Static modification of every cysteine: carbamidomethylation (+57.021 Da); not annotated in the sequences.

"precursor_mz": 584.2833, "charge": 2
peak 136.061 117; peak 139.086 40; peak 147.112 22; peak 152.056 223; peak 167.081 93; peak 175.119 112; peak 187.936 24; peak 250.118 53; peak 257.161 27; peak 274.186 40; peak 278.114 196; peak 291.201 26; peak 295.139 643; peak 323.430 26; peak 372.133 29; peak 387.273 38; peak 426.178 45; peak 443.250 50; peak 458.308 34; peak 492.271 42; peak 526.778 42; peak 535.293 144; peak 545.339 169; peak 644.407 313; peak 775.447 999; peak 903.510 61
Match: S[+79.9663]PQMVSAIVR (confidence 0.99)
Modifications: phosphorylation on S1
Calculated monoisotopic mass: 1166.5519 Da
Error: +0.1 ppm
Cleavages seen: 8 of 9
Order not fixed by the main ion series: S1-P2
Peak assignments: 175.119 [y1 +R]; 274.186 [y2 +V]; 387.273 [y3 +I]; 458.308 [y4 +A]; 545.339 [y5 +S]; 644.407 [y6 +V]; 775.447 [y7 +M]; 903.510 [y8 +Q]; 257.161 [y2-NH3]; 443.250 [y8-H2O++]; 492.271 [y9-NH3++]; 167.081 [b2-H3PO4]; 295.139 [b3-H3PO4]; 426.178 [b4-H3PO4]; 535.293 [prec-H3PO4++]

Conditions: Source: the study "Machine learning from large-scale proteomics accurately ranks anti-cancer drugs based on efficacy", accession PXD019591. Sampled organism(s): Homo sapiens. The sample: material: cancer cell line. For digestion, trypsin was used. Analysis was carried out on Q Exactive Plus.